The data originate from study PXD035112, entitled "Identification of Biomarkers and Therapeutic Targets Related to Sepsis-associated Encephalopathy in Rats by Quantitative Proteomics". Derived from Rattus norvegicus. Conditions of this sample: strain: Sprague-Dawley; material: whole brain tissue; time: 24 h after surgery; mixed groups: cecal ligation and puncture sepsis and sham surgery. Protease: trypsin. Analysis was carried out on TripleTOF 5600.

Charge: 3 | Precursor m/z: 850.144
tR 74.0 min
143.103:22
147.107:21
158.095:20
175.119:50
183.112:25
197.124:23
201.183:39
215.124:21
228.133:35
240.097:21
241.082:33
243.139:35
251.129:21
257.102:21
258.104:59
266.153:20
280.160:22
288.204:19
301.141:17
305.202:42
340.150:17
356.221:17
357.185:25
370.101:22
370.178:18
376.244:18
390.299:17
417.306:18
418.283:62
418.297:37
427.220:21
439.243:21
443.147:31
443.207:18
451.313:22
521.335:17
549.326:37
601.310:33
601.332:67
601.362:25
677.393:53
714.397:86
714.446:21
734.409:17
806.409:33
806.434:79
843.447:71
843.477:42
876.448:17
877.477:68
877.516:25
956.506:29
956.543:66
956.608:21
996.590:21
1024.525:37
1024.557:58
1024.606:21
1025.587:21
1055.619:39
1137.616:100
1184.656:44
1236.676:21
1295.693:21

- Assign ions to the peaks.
  m/z 1137.616: b7
m/z 806.434: b4
m/z 843.447: y7
m/z 877.477: b5
m/z 601.332: y5
m/z 956.543: y8
m/z 1024.557: b6
m/z 677.393: b3
m/z 175.119: y1
m/z 1184.656: y10
m/z 1055.619: y9
m/z 418.297: b1
m/z 427.220: internal-PVTE
m/z 1236.676: b8
m/z 1295.693: y11-NH3
m/z 158.095: y1-NH3
m/z 356.221: internal-IEL
m/z 521.335: a2
m/z 390.299: a1

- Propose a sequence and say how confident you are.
  (+304.21)-IMQEAFLVQEVIELPVTER (prob. 0.99)

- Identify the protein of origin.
  Potential RabGAP (Tbc1d10a, Q566D9), residues 341 to 359.